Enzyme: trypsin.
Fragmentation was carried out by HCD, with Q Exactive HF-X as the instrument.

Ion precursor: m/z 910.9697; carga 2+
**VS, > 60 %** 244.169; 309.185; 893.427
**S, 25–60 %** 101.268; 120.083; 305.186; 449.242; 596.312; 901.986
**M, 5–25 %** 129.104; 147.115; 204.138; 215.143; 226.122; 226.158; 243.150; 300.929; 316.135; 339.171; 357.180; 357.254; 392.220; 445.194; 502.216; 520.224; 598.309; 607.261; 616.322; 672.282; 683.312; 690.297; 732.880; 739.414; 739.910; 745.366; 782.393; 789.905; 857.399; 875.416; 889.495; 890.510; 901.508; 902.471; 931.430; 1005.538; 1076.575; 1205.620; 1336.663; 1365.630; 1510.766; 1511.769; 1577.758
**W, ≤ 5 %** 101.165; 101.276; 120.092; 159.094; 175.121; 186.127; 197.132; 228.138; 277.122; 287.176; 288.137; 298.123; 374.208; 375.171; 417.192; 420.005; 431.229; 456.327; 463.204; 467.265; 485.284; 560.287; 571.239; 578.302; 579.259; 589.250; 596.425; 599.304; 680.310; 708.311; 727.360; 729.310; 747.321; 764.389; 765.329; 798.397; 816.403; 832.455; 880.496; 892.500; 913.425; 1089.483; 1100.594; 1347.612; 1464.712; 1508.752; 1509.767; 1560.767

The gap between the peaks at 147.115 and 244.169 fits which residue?
Peak-to-peak difference 97.054; matches proline (P), residue mass 97.053.

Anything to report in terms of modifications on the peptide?
No modification to report.

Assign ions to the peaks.
immonium F	120.083
y(1)-H2O	129.104
y(1)	147.115
a(2)	215.143
y(2)-H2O	226.158
y(2)	244.169
b(3)-H2O	339.171
b(3)	357.180
y(3)	357.254
y(4)	456.327
b(4)-H2O	467.265
b(4)	485.284
b(5)-H2O	598.309
b(5)	616.322
b(12)²⁺	683.312
b(6)-H2O	727.360
y(13)²⁺	732.880
b(6)	745.366
y(14)²⁺	789.905
b(7)-H2O	798.397
b(7)	816.403
y(8)	890.510
b(8)-H2O	913.425
b(8)	931.430
y(9)	1005.538
y(10)	1076.575
y(11)	1205.620
y(12)	1336.663
b(12)-H2O	1347.612
b(12)	1365.630
b(14)	1577.758

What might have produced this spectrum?
EINKMEADGTFEVLPK (prob. 99%)

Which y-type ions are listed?
y1, y2, y3, y4, y8, y9, y10, y11, y12, y13 and y14.

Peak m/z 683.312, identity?
The ion observed at m/z 683.312 is b(12)²⁺. It represents the first 12 residues (EINKMEADGTFE), charge 2+.

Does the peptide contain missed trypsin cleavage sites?
Yes, 1: after K4.

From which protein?
Small ribosomal subunit protein uS2 (rpsB, A0A2R7ZZQ9, Carnobacterium divergens), residues 116 to 131.